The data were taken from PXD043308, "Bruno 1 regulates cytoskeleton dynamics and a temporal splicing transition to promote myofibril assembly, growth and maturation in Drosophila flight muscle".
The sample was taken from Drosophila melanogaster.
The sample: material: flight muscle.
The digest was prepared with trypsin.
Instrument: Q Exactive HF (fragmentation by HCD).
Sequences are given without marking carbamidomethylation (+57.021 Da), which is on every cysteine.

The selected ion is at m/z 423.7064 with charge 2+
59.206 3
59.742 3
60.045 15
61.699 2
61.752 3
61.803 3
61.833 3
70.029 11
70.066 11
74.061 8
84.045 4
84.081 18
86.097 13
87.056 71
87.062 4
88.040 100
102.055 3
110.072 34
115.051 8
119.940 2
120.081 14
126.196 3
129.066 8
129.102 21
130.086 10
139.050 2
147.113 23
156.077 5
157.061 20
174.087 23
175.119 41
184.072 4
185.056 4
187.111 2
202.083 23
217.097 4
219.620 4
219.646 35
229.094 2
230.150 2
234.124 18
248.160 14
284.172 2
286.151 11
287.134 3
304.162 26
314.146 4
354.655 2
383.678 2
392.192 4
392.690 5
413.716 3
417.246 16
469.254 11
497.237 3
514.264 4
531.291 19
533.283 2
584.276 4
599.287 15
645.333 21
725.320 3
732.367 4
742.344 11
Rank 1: NSNNIER - confident
Modified residues: none; Chemical formula: C32H55N13O14; Precursor error: -1.1 ppm; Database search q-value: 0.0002; Organism: Drosophila melanogaster; Neutral mass: 845.398 Da
Ions assigned: y1 = 175.12, y2 = 304.16, y3 = 417.25, y4 = 531.29, y5 = 645.33, y6 = 732.37, b2 = 202.08, y2-H2O = 286.15, y2-NH3 = 287.13, y4-NH3 = 514.26, b2-H2O = 184.07, b2-NH3 = 185.06, a1 = 87.06, a2 = 174.09, Imm-S = 60.05, Imm-E-H2O = 84.05, Imm-L/I = 86.10, Imm-E = 102.06